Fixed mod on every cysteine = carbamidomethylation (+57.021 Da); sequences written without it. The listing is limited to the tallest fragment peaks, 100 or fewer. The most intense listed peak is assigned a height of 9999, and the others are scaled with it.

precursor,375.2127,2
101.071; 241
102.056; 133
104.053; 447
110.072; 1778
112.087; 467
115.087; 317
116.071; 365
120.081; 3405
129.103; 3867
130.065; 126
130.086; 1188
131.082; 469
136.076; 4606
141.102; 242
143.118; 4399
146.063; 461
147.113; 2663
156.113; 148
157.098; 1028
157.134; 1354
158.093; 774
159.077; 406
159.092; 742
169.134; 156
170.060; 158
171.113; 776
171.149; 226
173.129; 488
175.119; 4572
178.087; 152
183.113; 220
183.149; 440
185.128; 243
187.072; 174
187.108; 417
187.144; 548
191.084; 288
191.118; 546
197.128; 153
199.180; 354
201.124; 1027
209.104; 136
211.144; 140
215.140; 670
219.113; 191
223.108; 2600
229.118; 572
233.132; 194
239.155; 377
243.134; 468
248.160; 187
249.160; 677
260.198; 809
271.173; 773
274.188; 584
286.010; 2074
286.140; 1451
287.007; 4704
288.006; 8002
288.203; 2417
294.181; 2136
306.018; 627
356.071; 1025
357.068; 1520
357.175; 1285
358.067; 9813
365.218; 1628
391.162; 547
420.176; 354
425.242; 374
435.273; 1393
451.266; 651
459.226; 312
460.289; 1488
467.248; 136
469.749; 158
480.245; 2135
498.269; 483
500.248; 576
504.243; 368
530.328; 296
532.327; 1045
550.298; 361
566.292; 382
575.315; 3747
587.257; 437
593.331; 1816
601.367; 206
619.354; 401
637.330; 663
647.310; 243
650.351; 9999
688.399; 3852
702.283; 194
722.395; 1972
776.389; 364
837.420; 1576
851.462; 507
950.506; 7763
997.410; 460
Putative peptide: VGIDAFK
ID confidence: 99%
Formula: C35H56N8O10
Monoisotopic mass: 748.4119 Da
Intensity explained: 28%
Species: Trypanosoma brucei
Residues whose order the peaks leave open: none
Ions assigned:
120.081: imm. F
129.103: a2
130.086: y1-NH3
147.113: y1
157.098: b2
286.140: int GID
294.181: y2
357.175: int GIDA
365.218: y3
480.245: y4
575.315: y5-H2O
593.331: y5
650.351: y6

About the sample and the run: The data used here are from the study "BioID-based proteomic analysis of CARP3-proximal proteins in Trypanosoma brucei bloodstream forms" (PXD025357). organism=Trypanosoma brucei. Recorded for this sample: material: cells; time: bloodstream form. Proteins were proteolysed with trypsin. Instrument | Q Exactive. Charge deconvolution was applied to those fragments whose charge was readable.